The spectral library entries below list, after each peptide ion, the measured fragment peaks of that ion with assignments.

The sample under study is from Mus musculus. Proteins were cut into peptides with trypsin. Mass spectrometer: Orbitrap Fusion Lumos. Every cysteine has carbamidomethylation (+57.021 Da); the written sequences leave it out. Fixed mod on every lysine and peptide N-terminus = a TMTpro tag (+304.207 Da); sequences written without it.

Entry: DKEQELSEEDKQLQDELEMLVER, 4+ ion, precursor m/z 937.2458
110.071 -> I=70
120.081 -> I=78
136.075 -> I=97
158.092 -> I=53 y1-NH3
169.097 -> I=55
173.149 -> I=49
175.119 -> I=567 y1
185.092 -> I=55
197.055 -> I=80
230.170 -> I=530
232.177 -> I=51
243.134 -> I=60 EL internal
287.134 -> I=76 y2-NH3
294.181 -> I=63
304.161 -> I=120 y2
305.214 -> I=323 tag ion
323.224 -> I=59
326.145 -> I=79
354.161 -> I=56
388.287 -> I=131
403.230 -> I=132 y3
404.282 -> I=61
420.241 -> I=271 b1
425.213 -> I=60
451.319 -> I=294
472.166 -> I=49
516.314 -> I=159 y4
538.351 -> I=99
605.849 -> I=52
647.353 -> I=465 y5
719.389 -> I=108
728.947 -> I=49
737.446 -> I=67
766.408 -> I=53
776.399 -> I=224 y6
826.465 -> I=93
827.353 -> I=48
833.430 -> I=51
889.478 -> I=328 y7
896.499 -> I=60
902.447 -> I=59
904.463 -> I=52
953.166 -> I=53 b16^3
953.514 -> I=87
981.587 -> I=107 b3
1000.511 -> I=206 y8-H2O
1018.521 -> I=859 y8
1027.550 -> I=55
1052.560 -> I=79
1081.561 -> I=116
1084.561 -> I=65
1090.562 -> I=51
1091.527 -> I=159
1109.642 -> I=102 b4
1129.569 -> I=69
1131.561 -> I=119
1133.550 -> I=524 y9
1194.647 -> I=60
1214.739 -> I=57
1238.686 -> I=363 b5
1243.595 -> I=57 y10-H2O
1244.586 -> I=147 y10-NH3
1261.606 -> I=469 y10
1324.685 -> I=435
1351.769 -> I=236 b6
1374.688 -> I=505 y11
1405.682 -> I=134
1437.776 -> I=77
1438.798 -> I=100 b7
1485.724 -> I=116 y12-NH3
1502.745 -> I=161 y12
1655.794 -> I=61
1696.884 -> I=123 b9
1778.926 -> I=314
1811.912 -> I=264 b10
1935.050 -> I=286 y13
2050.066 -> I=56 y14
2216.144 -> I=96
2219.203 -> I=78
2243.213 -> I=107
2343.280 -> I=65
2372.272 -> I=323 b12
2484.350 -> I=98
2571.309 -> I=97
2612.406 -> I=71
2636.319 -> I=51
2728.436 -> I=112 b15
3098.606 -> I=57
3170.591 -> I=102
3361.655 -> I=72
3413.694 -> I=132
3415.695 -> I=122
3418.688 -> I=125
3427.676 -> I=102
3430.688 -> I=299
3434.701 -> I=541
3516.797 -> I=67
3570.807 -> I=238
3589.829 -> I=999
3744.948 -> I=563
ID confidence: very strong

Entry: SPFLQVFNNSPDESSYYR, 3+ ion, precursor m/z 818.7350
110.071 -> I=94
116.070 -> I=18
120.080 -> I=274 imm(F)
124.087 -> I=20
136.075 -> I=140 imm(Y)
158.092 -> I=40 y1-NH3
175.118 -> I=176 y1
181.578 -> I=27
183.112 -> I=29
183.149 -> I=18
185.091 -> I=22 SP internal
200.138 -> I=20 QV-CO internal
201.123 -> I=17
202.082 -> I=24 NS internal
206.092 -> I=21
212.066 -> I=22
212.102 -> I=23
213.086 -> I=61 PD internal
215.138 -> I=17
217.096 -> I=23
217.133 -> I=19 PF-CO internal
226.118 -> I=25
227.102 -> I=20
228.134 -> I=19 QV internal
229.092 -> I=17 NN internal
230.169 -> I=134
231.155 -> I=40
236.147 -> I=32
242.149 -> I=76 LQ internal
245.127 -> I=27 PF internal
262.118 -> I=54 FN internal
282.108 -> I=17
305.213 -> I=157 tag ion
318.686 -> I=24
321.155 -> I=52 y2-NH3
323.224 -> I=124
338.181 -> I=42 y2
342.129 -> I=47 PDE internal
364.250 -> I=30 a1
374.235 -> I=52
376.251 -> I=27
388.287 -> I=48
390.303 -> I=26
392.245 -> I=387 b1
404.282 -> I=28
418.298 -> I=58
420.241 -> I=22
427.297 -> I=41
429.160 -> I=35 SPDE internal
451.319 -> I=237
484.217 -> I=19 y3-NH3
484.323 -> I=34
486.269 -> I=25 PFLQ internal
489.298 -> I=21 b2
501.245 -> I=36 y3
505.328 -> I=23
508.341 -> I=21
522.356 -> I=22
525.771 -> I=21
533.326 -> I=20
548.372 -> I=45
564.401 -> I=32
588.276 -> I=45 y4
605.391 -> I=17
608.371 -> I=152 a3
634.368 -> I=39
636.366 -> I=999 b3
675.308 -> I=153 y5
706.367 -> I=34
719.387 -> I=24
721.454 -> I=88 a4
747.460 -> I=19
749.400 -> I=18
749.450 -> I=414 b4
766.477 -> I=30
786.340 -> I=51 y6-H2O
804.350 -> I=280 y6
849.511 -> I=37 a5
876.506 -> I=20
877.447 -> I=19
877.508 -> I=339 b5
902.351 -> I=21 y7-NH3
919.375 -> I=78 y7
930.457 -> I=34
959.340 -> I=27
976.576 -> I=81 b6
999.409 -> I=18 y8-NH3
1016.428 -> I=380 y8
1077.525 -> I=39
1103.460 -> I=124 y9
1200.480 -> I=56 y10-NH3
1217.501 -> I=86 y10
1314.520 -> I=64 y11-NH3
1331.544 -> I=100 y11
1461.587 -> I=55 y12-NH3
1478.613 -> I=100 y12
1479.765 -> I=36
1509.894 -> I=35
1577.687 -> I=37 y13
1636.893 -> I=128
ID confidence: very strong

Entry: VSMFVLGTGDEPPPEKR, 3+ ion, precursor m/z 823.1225
110.071 -> I=648
115.086 -> I=63
120.080 -> I=545 imm(F)
136.075 -> I=277
158.092 -> I=85 y1-NH3
159.076 -> I=69
159.091 -> I=69
167.081 -> I=74
175.119 -> I=495 y1
176.159 -> I=64
181.097 -> I=64
181.587 -> I=82
183.149 -> I=126
195.087 -> I=80
197.128 -> I=65
199.107 -> I=76
209.103 -> I=94
212.102 -> I=137
213.086 -> I=140
219.079 -> I=94
222.156 -> I=67
226.081 -> I=69
226.118 -> I=67
227.102 -> I=64
228.134 -> I=71
230.170 -> I=616
232.140 -> I=228
232.176 -> I=102
242.149 -> I=68
283.140 -> I=66
285.134 -> I=79
288.202 -> I=71
304.212 -> I=69 y2^2
305.214 -> I=673 tag ion
322.239 -> I=64
323.224 -> I=359
366.148 -> I=110 SMF internal
376.251 -> I=91
376.287 -> I=174 a1
388.287 -> I=296
390.303 -> I=184
392.245 -> I=71
404.282 -> I=341 b1
406.262 -> I=96
418.298 -> I=496
420.241 -> I=206
434.257 -> I=80
443.177 -> I=67
451.319 -> I=598
475.318 -> I=101
487.291 -> I=84
489.334 -> I=81
491.314 -> I=243 b2
538.351 -> I=124
548.372 -> I=129
559.318 -> I=133
565.364 -> I=65
582.337 -> I=79
588.404 -> I=67
590.383 -> I=120
594.360 -> I=98 a3
607.420 -> I=115 y2
611.348 -> I=121
622.300 -> I=89
622.355 -> I=347 b3
659.440 -> I=181
666.410 -> I=97
711.380 -> I=278
719.424 -> I=336
741.427 -> I=88 a4
758.508 -> I=230
765.477 -> I=105
769.422 -> I=565 b4
833.514 -> I=129 y4
836.518 -> I=98
866.489 -> I=250
868.489 -> I=558 b5
871.502 -> I=172
871.590 -> I=97
873.503 -> I=107
913.540 -> I=97 y5-NH3
930.566 -> I=246 y5
956.476 -> I=101
961.457 -> I=102
973.574 -> I=69
980.536 -> I=131
981.574 -> I=62 b6
1010.594 -> I=68 y6-NH3
1024.507 -> I=871
1027.620 -> I=999 y6
1108.592 -> I=125
1156.666 -> I=142 y7
1221.678 -> I=94
1226.570 -> I=189
1328.714 -> I=63 y9
1349.733 -> I=83
1461.641 -> I=87
1486.777 -> I=120 y11
1490.687 -> I=139
1600.866 -> I=62
ID confidence: very strong